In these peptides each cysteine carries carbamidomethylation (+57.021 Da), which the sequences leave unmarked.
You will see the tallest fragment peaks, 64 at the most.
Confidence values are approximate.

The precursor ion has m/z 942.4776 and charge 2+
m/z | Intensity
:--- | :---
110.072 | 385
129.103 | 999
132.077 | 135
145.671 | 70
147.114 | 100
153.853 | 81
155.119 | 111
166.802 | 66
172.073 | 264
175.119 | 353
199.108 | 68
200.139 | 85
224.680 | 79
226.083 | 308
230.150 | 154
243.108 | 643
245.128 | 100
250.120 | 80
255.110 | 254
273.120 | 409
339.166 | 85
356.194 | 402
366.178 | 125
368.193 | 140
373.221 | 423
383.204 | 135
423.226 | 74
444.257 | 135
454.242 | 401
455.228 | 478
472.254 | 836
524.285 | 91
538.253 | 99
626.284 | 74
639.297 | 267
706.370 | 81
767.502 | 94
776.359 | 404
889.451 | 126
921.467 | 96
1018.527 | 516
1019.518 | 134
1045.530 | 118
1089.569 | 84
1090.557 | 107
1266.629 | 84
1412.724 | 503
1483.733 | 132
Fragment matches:
mz,ion
110.072,Imm-H
129.103,y1-H2O
147.114,y1
172.073,b2
200.139,internal KA
230.150,internal TK
245.128,a3
255.110,b3-H2O
273.120,b3
368.193,internal APQA
383.204,b4-H2O
423.226,y3
444.257,a5
454.242,b5-H2O
455.228,b5-NH3
472.254,b5
524.285,internal PQAAGV
538.253,y4
639.297,y5
776.359,y6
889.451,y7
1045.530,y9
1412.724,y13
Interpretation: NGTKAPQAAGVIHTDFEK, 90%
Mods: none; Molecular formula: C82H130N24O27; Bonds covered: 10 of 17; Taxon: Neurospora crassa; Observed mass: 1882.941 Da; Residues the ladder does not order: N1-G2, K4-A5, P6-A9, G10-V11, F16-E17

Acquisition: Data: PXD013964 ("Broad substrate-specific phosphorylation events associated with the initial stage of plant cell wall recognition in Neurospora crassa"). The sample is from Neurospora crassa. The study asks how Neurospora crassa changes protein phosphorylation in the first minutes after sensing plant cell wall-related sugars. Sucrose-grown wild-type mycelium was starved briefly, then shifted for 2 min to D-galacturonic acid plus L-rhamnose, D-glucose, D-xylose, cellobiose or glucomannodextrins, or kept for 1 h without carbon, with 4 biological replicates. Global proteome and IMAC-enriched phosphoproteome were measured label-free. Sample conditions: strain: FGSC 2489; genotype: wild type; medium: Vogel's salts, pre-grown on 2% sucrose; treatment: D-galacturonic acid + L-rhamnose; dose: 1 mM each; time: 2 minute. Proteolytic enzyme: trypsin. Instrument | Q Exactive.